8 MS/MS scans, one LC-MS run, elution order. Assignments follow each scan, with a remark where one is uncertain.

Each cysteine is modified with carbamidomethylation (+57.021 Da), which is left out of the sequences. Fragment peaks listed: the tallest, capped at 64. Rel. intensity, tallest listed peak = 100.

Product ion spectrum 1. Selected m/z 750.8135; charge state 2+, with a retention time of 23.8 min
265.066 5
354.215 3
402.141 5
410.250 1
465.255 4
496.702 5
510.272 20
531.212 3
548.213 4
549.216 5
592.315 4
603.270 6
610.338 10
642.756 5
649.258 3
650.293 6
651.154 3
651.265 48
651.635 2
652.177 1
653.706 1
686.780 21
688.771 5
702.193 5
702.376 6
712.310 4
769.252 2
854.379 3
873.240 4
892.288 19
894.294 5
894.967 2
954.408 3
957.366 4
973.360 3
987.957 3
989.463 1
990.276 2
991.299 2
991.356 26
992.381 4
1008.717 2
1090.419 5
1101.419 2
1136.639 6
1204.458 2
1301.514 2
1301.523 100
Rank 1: GAAPNVVY(ph)TY(ph)TGK (0.95)
PTMs: phosphorylation on Y8 and phosphorylation on Y10
Protein: Cleavage and polyadenylation specificity factor subunit 6 (CPSF6, Q16630)
Matched peaks: 510.272 [b6] | 548.213 [y4] | 592.315 [b7-NH3] | 642.756 [y10-NH3++] | 649.258 [y5] | 651.265 [y10++] | 686.780 [y11++] | 892.288 [y6] | 973.360 [y7-H2O] | 991.356 [y7] | 1090.419 [y8] | 1204.458 [y9] | 1301.523 [y10]

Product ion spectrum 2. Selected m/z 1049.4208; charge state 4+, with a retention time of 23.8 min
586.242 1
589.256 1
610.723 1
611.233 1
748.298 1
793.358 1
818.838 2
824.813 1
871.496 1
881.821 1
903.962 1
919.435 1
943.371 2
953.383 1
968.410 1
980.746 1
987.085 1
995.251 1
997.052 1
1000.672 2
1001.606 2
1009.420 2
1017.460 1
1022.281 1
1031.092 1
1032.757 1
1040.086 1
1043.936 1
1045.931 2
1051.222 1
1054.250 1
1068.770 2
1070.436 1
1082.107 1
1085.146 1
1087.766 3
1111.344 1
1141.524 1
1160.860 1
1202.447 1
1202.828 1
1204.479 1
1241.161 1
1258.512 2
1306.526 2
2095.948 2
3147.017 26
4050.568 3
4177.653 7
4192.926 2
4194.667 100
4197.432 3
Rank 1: unknown

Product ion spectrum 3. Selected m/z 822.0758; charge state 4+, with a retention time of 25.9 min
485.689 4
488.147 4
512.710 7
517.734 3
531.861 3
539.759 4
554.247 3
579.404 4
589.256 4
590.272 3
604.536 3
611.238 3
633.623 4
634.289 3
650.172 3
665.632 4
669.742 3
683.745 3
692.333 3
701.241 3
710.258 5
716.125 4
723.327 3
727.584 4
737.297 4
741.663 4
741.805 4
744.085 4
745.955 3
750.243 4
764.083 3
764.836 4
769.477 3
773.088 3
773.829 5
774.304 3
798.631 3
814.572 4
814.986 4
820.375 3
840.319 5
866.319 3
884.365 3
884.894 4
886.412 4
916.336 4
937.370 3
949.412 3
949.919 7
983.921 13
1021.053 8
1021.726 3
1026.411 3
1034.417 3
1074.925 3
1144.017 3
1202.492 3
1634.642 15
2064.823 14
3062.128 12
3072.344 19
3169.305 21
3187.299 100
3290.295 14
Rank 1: KPHDCES(ph)STVS(ph)EEDYFSSHRDELQSR (0.25) / KPHDCESS(ph)TVS(ph)EEDYFSSHRDELQSR (0.25) / KPHDCESST(ph)VS(ph)EEDYFSSHRDELQSR (0.10)
Matched peaks for the first candidate: 512.710 [b9-H3PO4++] | 590.272 [y14+++] | 611.238 [b10++] | 710.258 [b12-H3PO4++] | 750.243 [b12-H2O++] | 820.375 [y13++] | 840.319 [y20+++] | 884.894 [y14++] | 949.412 [y15++] | 949.919 [y15++ 13C] | 983.921 [y16-H3PO4++] | 2064.823 [y16]

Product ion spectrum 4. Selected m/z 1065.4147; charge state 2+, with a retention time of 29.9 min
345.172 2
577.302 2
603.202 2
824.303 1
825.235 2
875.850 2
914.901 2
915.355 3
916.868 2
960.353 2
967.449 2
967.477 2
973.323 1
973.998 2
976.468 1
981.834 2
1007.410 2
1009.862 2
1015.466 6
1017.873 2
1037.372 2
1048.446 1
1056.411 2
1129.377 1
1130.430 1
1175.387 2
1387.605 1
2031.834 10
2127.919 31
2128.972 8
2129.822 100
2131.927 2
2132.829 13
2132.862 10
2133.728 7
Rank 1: unassigned

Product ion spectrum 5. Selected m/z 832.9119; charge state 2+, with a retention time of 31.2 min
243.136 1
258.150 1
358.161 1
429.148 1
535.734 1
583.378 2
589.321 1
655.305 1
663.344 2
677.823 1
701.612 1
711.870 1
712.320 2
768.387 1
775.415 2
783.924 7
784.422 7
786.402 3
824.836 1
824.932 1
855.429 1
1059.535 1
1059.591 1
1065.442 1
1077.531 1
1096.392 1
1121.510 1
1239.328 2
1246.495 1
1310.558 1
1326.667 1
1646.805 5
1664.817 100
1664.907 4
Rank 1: KLIDLES(ph)PTPESQK (0.90)
PTMs: phosphorylation on S7
Protein: Signal-induced proliferation-associated 1-like protein 1 (SIPA1L1, O43166)
Matched peaks: 258.150 [y2-NH3] | 583.378 [b5] | 663.344 [y12-H3PO4++] | 712.320 [y12++] | 768.387 [y7-H2O] | 783.924 [p-H3PO4++] | 784.422 [p-H3PO4++ 13C] | 786.402 [y7] | 855.429 [y8-H3PO4] | 1077.531 [b9] | 1310.558 [y11] | 1664.817 [p]

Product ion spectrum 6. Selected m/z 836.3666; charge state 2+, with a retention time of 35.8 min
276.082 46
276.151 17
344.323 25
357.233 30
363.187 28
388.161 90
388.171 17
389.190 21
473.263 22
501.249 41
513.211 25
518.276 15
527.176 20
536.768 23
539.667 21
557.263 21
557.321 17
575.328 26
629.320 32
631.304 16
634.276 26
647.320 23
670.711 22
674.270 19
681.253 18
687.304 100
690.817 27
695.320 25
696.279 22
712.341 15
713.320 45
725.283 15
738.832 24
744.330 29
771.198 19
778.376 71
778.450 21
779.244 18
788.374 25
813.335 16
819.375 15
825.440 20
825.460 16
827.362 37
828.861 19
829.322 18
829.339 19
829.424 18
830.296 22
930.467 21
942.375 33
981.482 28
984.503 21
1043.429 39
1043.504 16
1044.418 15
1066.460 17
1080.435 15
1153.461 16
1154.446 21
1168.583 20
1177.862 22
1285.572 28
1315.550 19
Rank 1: NCILQTLSS(ph)PDSEK (0.90)
PTMs: phosphorylation on S9
Protein: Centrosomal protein kizuna (KIZ, Q2M2Z5)
Matched peaks: 276.151 [y2] | 363.187 [y3] | 388.161 [b3] | 501.249 [b4] | 513.211 [y9-H2O++] | 557.263 [y5-H2O] | 629.320 [b5] | 634.276 [y11-NH3++] | 690.817 [y12-NH3++] | 712.341 [b6-H2O] | 713.320 [b6-NH3] | 825.440 [b7-H2O] | 827.362 [p-H2O++] | 930.467 [b8] | 942.375 [y8] | 1043.429 [y9] | 1080.435 [b9-NH3] | 1153.461 [y10-H2O] | 1154.446 [y10-NH3]

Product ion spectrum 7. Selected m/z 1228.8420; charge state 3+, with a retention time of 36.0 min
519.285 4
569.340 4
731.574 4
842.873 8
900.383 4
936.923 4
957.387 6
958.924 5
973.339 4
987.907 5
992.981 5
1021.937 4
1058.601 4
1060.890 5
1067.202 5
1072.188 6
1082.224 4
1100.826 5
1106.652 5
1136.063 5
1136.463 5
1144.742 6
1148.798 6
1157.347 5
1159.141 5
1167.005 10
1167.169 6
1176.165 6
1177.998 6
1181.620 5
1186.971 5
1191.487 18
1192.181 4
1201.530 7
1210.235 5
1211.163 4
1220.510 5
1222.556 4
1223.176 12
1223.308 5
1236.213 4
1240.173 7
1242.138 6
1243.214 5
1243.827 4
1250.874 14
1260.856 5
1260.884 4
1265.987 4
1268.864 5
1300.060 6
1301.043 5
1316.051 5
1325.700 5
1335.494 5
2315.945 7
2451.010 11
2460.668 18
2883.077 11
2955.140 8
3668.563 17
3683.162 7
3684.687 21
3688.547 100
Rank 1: AALLAQY(ph)ADVTDEEDEADEKDDSGATTM(ox)NIGSDK (0.55)
Matched peaks: 519.285 [y5] | 842.873 [y16++] | 900.383 [y17++] | 1177.998 [b21-H2O++] | 1186.971 [b21++] | 1223.176 [p-NH3+++]

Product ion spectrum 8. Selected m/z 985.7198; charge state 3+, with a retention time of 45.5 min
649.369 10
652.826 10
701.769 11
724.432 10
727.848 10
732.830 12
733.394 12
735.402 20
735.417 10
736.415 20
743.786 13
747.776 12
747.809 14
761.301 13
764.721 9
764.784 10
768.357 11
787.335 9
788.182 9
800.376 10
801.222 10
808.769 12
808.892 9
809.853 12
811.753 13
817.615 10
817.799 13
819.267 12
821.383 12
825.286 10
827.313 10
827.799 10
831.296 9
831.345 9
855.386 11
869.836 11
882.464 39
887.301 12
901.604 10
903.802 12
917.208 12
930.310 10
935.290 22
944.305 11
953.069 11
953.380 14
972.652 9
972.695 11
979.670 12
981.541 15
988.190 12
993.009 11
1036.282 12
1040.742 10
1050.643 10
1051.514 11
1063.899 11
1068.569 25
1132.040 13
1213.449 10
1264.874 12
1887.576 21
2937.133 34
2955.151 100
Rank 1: S(ph)EDDS(ph)AKFDSNEEDSASVFSPSFGLK (0.15) / SEDDS(ph)AKFDS(ph)NEEDSASVFSPSFGLK (0.10) / S(ph)EDDSAKFDS(ph)NEEDSASVFSPSFGLK (0.10) / SEDDS(ph)AKFDSNEEDS(ph)ASVFSPSFGLK (0.10)
Matched peaks for the first candidate: 735.402 [y7] | 800.376 [y15++] | 882.464 [y8] | 935.290 [b16-H2O++] | 944.305 [b16++] | 953.069 [p-H3PO4+++] | 981.541 [y9] | 1068.569 [y10] | 1887.576 [b16] | 2955.151 [p]

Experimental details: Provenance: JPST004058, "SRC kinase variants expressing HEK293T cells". The sample was obtained from Homo sapiens. Experimental condition: strain: HEK293T; material: cell lysate; extract: TiO2 phosphopeptide enrichment. The proteins had been digested by trypsin.